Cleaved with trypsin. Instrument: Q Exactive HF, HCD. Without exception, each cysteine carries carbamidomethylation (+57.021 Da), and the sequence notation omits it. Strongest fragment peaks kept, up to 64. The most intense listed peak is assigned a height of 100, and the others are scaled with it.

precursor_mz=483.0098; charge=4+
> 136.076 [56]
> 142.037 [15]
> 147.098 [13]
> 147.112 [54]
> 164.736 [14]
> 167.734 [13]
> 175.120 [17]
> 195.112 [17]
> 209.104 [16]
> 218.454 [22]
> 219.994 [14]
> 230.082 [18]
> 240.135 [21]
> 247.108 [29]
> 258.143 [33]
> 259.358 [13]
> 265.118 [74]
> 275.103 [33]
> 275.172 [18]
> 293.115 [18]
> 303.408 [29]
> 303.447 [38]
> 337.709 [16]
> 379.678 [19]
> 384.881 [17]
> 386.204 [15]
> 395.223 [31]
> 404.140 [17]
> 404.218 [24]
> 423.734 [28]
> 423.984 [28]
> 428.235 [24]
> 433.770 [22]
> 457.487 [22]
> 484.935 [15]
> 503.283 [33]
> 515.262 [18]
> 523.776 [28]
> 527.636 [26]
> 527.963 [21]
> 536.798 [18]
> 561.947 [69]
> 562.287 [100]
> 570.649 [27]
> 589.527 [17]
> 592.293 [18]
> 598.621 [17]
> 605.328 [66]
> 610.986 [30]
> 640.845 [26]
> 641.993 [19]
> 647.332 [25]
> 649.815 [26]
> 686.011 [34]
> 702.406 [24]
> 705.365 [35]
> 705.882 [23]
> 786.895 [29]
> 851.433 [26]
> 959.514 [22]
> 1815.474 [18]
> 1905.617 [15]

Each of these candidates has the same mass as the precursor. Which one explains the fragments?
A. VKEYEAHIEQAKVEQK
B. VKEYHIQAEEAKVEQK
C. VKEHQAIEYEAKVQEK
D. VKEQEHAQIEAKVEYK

A; VKEYEAHIEQAKVEQK. b and y ions matched in the spectrum: 13 for A, 9 for B, 8 for C and 3 for D.

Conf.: high, 99%
Fragment matches: [(136.076, "immonium Y"), (147.112, "y1"), (258.143, "y2-NH3"), (275.172, "y2"), (386.204, "y3-H2O"), (404.218, "y3"), (503.283, "y4"), (536.798, "y9²⁺"), (605.328, "y10²⁺"), (640.845, "y11²⁺"), (649.815, "b11²⁺"), (702.406, "y6"), (705.365, "y12²⁺"), (786.895, "y13²⁺"), (851.433, "y14²⁺"), (959.514, "y8")]